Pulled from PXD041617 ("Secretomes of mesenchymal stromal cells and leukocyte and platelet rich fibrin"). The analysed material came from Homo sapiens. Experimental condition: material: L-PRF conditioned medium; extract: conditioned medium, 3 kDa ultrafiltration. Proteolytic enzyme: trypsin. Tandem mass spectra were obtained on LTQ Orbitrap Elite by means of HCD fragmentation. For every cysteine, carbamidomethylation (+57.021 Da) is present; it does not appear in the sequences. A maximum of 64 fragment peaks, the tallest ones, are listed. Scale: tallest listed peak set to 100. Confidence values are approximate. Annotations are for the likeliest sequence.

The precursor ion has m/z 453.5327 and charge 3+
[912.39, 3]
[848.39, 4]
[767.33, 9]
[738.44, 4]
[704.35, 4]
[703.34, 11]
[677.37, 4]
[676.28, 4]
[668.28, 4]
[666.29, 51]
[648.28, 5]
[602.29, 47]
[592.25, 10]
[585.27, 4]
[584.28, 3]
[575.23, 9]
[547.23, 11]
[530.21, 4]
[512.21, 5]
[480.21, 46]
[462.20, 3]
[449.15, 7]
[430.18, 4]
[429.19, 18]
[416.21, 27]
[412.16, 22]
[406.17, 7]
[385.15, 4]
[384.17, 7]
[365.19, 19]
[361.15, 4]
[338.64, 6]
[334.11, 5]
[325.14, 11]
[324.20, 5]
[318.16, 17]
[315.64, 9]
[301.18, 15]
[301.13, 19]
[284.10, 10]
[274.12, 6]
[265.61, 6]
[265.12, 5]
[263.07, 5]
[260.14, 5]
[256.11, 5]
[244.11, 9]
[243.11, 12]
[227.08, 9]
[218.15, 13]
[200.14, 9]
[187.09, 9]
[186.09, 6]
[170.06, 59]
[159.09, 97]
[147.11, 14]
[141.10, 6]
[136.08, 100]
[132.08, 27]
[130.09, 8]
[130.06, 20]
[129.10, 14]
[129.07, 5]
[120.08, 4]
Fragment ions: {"y1": 147.11, "y2": 218.15, "y3": 365.19, "y4": 480.21, "y5": 666.29, "y6": 767.33, "y6^2": 384.17, "b2": 244.11, "b3": 301.13, "b4": 429.19, "b5": 592.25, "y1-H2O": 129.10, "y1-NH3": 130.09, "y2-H2O": 200.14, "y3-CH4SO": 301.18, "y4-CH4SO": 416.21, "y4-H2O": 462.20, "y5-CH4SO": 602.29, "y5-H2O": 648.28, "y5-NH3^2": 325.14, "y6-CH4SO": 703.34, "y7-H2O": 912.39, "b4-NH3": 412.16, "b5-NH3": 575.23, "int(GQ)": 186.09, "int(GGQ)": 243.11, "int(DM(+15.99))": 263.07, "int(YT)": 265.12, "int(DM(+15.99)A)": 334.11, "int(GGQY)": 406.17, "int(WDM(+15.99))": 449.15, "imm Y": 136.08, "imm W": 159.09}
Top candidate: WGGQYTWDM(+15.99)AK [0.99]
Molecular formula: C62H83N15O18S
Error: +0.1 ppm
Explained intensity: 70%
Backbone bonds with an ion: 9 of 10
Protein match: Fibrinogen beta chain (FGB, P02675)
Location: 448-458
Precursor neutral mass: 1357.576 Da
Residues whose order the peaks leave open: W1-G2